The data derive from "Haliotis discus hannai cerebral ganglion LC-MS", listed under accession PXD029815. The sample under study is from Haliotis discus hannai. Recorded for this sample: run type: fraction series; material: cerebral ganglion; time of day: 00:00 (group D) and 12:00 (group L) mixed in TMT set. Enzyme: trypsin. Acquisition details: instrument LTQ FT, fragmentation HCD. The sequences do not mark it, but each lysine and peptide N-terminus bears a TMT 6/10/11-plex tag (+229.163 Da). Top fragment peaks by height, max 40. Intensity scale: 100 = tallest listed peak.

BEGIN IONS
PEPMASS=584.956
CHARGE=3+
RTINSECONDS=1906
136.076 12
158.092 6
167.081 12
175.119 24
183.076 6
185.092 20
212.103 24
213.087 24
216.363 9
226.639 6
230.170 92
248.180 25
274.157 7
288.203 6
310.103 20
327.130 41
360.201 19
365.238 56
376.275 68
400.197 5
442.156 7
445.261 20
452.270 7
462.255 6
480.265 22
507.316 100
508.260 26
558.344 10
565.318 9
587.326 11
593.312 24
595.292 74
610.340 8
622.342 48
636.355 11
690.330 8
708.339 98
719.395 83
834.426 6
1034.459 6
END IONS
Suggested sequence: SQLQSDYDNLNAR, tentative, 40%
What each peak is:
imm Y	136.076
y1-NH3	158.092
y1	175.119
whole tag	230.170
y3	360.201
b2	445.261
b3	558.344
y5	587.326